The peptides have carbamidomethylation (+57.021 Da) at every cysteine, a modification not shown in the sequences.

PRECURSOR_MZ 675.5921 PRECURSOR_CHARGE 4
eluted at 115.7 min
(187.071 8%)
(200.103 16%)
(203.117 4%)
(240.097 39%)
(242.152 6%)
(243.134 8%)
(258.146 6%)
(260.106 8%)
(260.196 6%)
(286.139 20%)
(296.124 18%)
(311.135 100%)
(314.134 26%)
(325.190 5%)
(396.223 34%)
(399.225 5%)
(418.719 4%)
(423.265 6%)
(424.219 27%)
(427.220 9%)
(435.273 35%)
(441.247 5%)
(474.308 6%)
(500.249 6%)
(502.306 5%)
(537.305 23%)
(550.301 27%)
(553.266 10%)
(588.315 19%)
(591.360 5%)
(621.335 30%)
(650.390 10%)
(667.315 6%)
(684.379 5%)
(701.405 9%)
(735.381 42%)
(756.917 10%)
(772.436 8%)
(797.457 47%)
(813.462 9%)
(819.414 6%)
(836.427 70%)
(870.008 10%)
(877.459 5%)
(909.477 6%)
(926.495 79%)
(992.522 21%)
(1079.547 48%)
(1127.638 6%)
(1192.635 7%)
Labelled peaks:
435.273 y3 +FLR
550.301 y4 +D
621.335 y5 +A
735.381 y6 +N
836.427 y7 +T
418.719 y7^2
992.522 y9 +GV
1079.547 y10 +S
1192.635 y11 +I
200.103 b2 +AQ
441.247 b5 +AGL
588.315 b6 +F
701.405 b7 +L
772.436 b8 +A
819.414 y7-17
311.135 b4-17
424.219 b5-17
684.379 b7-17
187.071 AD internal
242.152 AGL internal
243.134 EI internal
258.146 ISG internal
260.106 MQ internal
296.124 PSE-18 internal
314.134 PSE internal
427.220 PSEI internal
Potential peptides: {"AQAGLFLAMQYPSEISGVTNADFLR": "very strong"}
Theoretical neutral mass: 2698.3425 Da
Intensity explained: 61%
Cleavages seen: 13 of 24
Protein match: Vegetative protein 296 (sufC, P80866)
Neutral mass: 2698.339 Da

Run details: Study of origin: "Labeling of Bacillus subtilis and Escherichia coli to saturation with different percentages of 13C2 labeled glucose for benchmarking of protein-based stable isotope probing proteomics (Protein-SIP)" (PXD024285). Species in the dataset: Escherichia coli and Bacillus subtilis subsp. subtilis 6051-HGW. Sample conditions: strain: ATCC 6051; material: cells; medium: Bacillus minimal medium with glucose; treatment: glucose-2-13C labeling; dose: 0% 13C2 glucose (natural abundance). Digestion was done with trypsin. Recorded with HCD fragmentation (instrument: Q Exactive Plus).